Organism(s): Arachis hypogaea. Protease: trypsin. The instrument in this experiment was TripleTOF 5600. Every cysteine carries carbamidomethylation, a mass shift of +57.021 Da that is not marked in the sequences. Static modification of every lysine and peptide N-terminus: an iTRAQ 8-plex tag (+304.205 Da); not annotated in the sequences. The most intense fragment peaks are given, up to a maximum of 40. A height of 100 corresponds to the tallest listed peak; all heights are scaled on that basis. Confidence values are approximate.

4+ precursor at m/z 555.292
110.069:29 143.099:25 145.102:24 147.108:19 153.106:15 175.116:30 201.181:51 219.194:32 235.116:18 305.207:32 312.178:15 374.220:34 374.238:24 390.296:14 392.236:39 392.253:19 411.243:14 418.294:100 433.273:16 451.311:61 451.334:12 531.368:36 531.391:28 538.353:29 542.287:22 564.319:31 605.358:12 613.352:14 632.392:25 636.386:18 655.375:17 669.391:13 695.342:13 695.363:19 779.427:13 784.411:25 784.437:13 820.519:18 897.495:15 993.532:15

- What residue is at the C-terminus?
  R, arginine.

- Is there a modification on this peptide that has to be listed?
  No reportable modification.

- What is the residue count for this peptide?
  Residue count: 18.

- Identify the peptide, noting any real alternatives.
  {"SVGGSSLEDGQIELMVHR": "99%"}

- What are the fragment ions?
  immonium H	110.069
y1	175.116
y2	312.178
y3	411.243
y4	542.287
b4	605.358
y5	655.375
b6	779.427
y6	784.411
y7	897.495

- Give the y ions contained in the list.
  y1, y2, y3, y4, y5, y6 and y7.

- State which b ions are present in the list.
  b4 and b6.